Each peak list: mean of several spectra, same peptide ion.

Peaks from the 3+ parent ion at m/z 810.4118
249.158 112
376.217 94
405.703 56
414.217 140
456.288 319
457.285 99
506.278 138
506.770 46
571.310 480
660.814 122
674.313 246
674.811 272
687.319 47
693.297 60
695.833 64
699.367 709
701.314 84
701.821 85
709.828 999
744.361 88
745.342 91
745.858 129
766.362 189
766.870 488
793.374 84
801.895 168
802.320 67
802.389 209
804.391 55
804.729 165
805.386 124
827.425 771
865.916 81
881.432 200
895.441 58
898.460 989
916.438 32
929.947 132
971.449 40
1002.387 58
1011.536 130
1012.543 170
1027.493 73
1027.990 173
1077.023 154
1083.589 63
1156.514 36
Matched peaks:
- 456.288: y4
- 571.310: y5 +D
- 699.367: y6 +Q
- 827.425: y7 +Q
- 414.217: y7^2+
- 898.460: y8 +A
- 1011.536: y9 +L
- 506.278: y9^2+
- 1027.493: y19^2+
- 1077.023: y20^2+ +V
- 376.217: b3 +YIV
- 674.313: b12^2+
- 709.828: b13^2+ +A
- 766.362: b14^2+ +L
- 801.895: b15^2+ +A
- 865.916: b16^2+ +Q
- 929.947: b17^2+ +Q
- 405.703: y7-NH3^2+
- 881.432: y8-NH3
- 701.314: b13-NH3^2+
- 793.374: b15-NH3^2+
- 249.158: a2
- 804.391: precursor-H2O^3+
- 804.729: precursor-NH3^3+
- 457.285: y4 13C
- 674.811: b12^2+ 13C
- 701.821: b13-NH3^2+ 13C
- 802.389: b15^2+ 13C
- 1027.990: y19^2+ 13C
Best hit: YIVLGNHDYTGNALAQQDPAIR
Confidence in the match: probable, 90%
Modifications: none; Elemental formula: C107H165N31O34; Bonds covered: 9 of 21

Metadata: This one is from Zea mays. Fragmentation used: CID.